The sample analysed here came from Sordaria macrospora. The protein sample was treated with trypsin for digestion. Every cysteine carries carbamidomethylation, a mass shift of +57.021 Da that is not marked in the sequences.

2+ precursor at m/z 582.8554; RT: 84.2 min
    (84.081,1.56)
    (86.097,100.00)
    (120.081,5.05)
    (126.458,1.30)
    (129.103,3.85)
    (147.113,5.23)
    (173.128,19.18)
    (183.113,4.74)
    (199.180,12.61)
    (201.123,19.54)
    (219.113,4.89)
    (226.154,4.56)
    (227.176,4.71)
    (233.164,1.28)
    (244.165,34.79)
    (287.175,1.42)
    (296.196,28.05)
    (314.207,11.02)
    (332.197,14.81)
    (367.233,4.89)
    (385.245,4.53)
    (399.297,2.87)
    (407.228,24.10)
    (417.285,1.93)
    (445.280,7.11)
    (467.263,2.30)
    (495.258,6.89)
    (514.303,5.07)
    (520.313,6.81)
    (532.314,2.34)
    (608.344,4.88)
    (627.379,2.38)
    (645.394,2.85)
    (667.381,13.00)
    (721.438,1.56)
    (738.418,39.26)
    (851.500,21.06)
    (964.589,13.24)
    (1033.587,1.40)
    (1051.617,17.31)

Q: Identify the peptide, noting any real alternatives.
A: ISLIAFIYPK
Conf.: 99%

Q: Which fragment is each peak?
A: K-NH3 immonium = 84.081; L/I immonium = 86.097; F immonium = 120.081; y1-H2O = 129.103; y1 = 147.113; a2 = 173.128; b2-H2O = 183.113; int LI-CO = 199.180; b2 = 201.123; int AF = 219.113; y2-H2O = 226.154; int LI = 227.176; y2 = 244.165; b3-H2O = 296.196; b3 = 314.207; int IAF = 332.197; int SLIA = 385.245; y3 = 407.228; int LIAF = 445.280; int AFIY = 495.258; y4 = 520.313; b6-H2O = 627.379; b6 = 645.394; y5 = 667.381; y6 = 738.418; y7 = 851.500; y8 = 964.589; y9 = 1051.617

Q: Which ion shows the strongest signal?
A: The signal at m/z 86.097 corresponds to L/I immonium, namely the immonium ion of leucine or isoleucine.

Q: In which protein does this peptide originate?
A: ABM domain-containing protein (SMACR_08212, A0A8S8ZF44), residues 3 to 12.